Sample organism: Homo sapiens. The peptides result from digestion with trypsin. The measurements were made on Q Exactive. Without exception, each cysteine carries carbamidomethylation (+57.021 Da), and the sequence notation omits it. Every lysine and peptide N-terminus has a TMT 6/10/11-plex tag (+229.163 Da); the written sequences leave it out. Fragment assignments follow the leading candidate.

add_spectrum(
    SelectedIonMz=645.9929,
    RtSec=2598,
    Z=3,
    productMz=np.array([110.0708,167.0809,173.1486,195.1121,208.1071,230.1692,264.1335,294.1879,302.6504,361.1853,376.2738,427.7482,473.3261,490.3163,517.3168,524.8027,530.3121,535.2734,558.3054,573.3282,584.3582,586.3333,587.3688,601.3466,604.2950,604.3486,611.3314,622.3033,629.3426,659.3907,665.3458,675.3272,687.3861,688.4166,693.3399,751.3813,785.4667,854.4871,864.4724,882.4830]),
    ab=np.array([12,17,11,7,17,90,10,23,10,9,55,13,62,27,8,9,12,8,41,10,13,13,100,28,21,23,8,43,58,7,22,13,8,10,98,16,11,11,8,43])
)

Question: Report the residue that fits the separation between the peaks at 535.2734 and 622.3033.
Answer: The residue matching the gap of 87.0299 is serine (S), residue mass 87.0320.

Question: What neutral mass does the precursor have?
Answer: 1934.957 Da = 3 × (m/z − 1.00728).

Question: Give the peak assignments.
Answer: internal-PP (195.1121), tag ion (230.1692), y3 2+ (294.1879), y1 (376.2738), y6-H3PO4 2+ (427.7482), y2 (490.3163), y8-H3PO4 2+ (524.8027), b3 (535.2734), b4-CH4SO (558.3054), y9-H3PO4 2+ (573.3282), y3 (587.3688), b4-H2O (604.2950), b4 (622.3033), b5-CH4SO (629.3426), a5 (665.3458), b5-H2O (675.3272), y4 (688.4166), b5 (693.3399), y5 (785.4667), y6-H3PO4 (854.4871)

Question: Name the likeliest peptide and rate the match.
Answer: M(+15.99)TGSAPPPS(+79.97)PTPNK
Conf.: confident

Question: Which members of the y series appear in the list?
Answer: y1, y2, y3, y4 and y5.

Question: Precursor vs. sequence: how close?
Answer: The error is -0.5 ppm, given a calculated m/z of 645.9932.

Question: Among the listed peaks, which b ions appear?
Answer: b3, b4 and b5.